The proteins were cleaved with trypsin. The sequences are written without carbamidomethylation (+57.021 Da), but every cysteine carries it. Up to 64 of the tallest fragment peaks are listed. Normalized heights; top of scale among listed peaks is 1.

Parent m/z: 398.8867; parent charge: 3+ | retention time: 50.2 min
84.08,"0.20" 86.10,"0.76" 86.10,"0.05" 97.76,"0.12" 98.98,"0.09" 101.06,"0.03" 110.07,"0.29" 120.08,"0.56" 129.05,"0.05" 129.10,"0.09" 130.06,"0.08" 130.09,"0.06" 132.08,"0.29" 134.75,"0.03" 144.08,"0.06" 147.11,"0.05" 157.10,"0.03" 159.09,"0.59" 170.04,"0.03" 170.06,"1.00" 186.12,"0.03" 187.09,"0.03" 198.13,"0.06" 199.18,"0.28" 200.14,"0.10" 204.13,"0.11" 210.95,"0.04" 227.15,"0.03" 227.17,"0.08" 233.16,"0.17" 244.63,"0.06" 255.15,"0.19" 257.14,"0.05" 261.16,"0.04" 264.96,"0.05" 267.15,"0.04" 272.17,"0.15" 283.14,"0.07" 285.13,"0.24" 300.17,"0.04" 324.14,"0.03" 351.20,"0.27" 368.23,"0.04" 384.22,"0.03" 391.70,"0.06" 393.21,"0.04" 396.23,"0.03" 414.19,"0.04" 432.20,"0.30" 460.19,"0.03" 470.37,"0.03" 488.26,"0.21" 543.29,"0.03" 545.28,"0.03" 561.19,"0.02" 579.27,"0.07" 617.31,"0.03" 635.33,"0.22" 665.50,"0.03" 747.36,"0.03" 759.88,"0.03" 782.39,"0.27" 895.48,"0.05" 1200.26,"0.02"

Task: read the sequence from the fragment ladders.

For the precursor at m/z 398.8867 in charge state 3+, the neutral mass is 1193.638 Da.

y series, C-terminal end first, starting from the mass of water plus a proton (19.018):
y1 147.11: +128.09 = K
y2 204.13: +57.02 = G
y3 351.20: +147.07 = F
y4 488.26: +137.06 = H
y5 635.33: +147.07 = F
y6 782.39: +147.06 = F
y7 895.48: +113.09 = L/I
Mass difference, last y ion to MH+: 299.17 = a mass that would fit L/I + W

Partial sequence: {299.17}LFFHFGK. I and L are not distinguished.

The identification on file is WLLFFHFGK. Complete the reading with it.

299.17: WL, 299.163 by calculation
Total: 1193.639 Da calculated, 1193.638 Da from the precursor.

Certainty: 99%
Peak identities:
- 84.08: Imm-K-NH3
- 86.10: Imm-L/I
- 110.07: Imm-H
- 120.08: Imm-F
- 129.10: y1-H2O
- 130.09: y1-NH3
- 147.11: y1
- 159.09: Imm-W
- 186.12: y2-H2O
- 199.18: int. LL-CO
- 204.13: y2
- 227.17: int. LL
- 233.16: int. LF-CO
- 244.63: y4^2
- 257.14: int. FH-CO
- 261.16: int. LF
- 272.17: a2
- 285.13: int. FH
- 300.17: b2
- 351.20: y3
- 391.70: y6^2
- 393.21: parent-NH3^3
- 432.20: int. FFH
- 488.26: y4
- 545.28: int. LFFH
- 579.27: int. FFHF
- 635.33: y5
- 782.39: y6
- 895.48: y7